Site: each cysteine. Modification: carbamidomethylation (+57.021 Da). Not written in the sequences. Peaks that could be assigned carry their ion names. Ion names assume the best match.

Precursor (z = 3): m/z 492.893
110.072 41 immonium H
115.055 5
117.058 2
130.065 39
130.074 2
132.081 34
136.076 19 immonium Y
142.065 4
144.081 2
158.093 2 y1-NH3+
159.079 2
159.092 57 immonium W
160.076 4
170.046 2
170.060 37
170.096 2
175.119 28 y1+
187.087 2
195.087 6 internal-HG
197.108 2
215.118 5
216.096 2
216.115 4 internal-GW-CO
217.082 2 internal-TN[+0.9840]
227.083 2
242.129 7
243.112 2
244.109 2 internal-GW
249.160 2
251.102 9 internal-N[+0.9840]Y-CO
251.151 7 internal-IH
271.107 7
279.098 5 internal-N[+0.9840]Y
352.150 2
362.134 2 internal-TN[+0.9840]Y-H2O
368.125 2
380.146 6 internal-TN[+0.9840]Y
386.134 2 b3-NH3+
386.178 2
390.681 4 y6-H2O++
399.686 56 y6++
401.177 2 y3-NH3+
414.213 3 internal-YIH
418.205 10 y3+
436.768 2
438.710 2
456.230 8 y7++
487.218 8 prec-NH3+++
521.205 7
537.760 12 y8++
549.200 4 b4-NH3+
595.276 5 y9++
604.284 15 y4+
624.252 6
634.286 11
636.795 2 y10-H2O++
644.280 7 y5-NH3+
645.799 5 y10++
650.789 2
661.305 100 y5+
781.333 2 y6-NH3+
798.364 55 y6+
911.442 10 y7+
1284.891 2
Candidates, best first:
  WTN[+0.9840]YIHGWQDR	99%
Elemental formula: C68H89N19O19; Monoisotopic mass: 1475.6582 Da; Matched intensity: 71%; Bonds covered: 9 of 10; Source protein: Ceramide transfer protein (CERT1, Q9Y5P4); Position in protein: 33-43; Taxon: Homo sapiens; Neutral mass: 1475.657 Da; Stretches of unproven order: Q9-D10

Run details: Organism(s): Homo sapiens. Digested with trypsin. Ions fragmented via HCD.